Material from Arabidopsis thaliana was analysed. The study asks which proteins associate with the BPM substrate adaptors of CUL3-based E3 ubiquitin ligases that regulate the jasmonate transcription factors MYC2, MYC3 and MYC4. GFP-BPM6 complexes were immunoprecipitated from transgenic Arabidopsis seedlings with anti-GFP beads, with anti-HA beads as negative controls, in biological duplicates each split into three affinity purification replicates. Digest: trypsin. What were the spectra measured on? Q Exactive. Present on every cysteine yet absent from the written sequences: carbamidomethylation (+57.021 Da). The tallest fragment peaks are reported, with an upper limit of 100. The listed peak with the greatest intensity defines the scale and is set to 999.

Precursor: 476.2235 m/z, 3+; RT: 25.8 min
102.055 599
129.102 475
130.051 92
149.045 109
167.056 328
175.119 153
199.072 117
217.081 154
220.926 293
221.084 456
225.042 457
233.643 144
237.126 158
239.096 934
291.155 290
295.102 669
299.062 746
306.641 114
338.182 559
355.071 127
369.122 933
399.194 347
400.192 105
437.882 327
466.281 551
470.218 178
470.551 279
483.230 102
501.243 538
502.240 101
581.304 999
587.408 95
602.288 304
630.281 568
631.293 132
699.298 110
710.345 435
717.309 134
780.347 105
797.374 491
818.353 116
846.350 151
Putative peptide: TTAQWEETFGTR [90%]
PTMs: none; Matched intensity: 21%; Bond coverage: 3 of 11; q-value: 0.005; Residues whose order the peaks leave open: T1-E6, T8-T11
Labelled peaks:
- y1, 175.119
- y5, 581.304
- y5^2, 291.155
- y6, 710.345
- p-H2O^3, 470.218
- p-NH3^3, 470.551
- imm. E, 102.055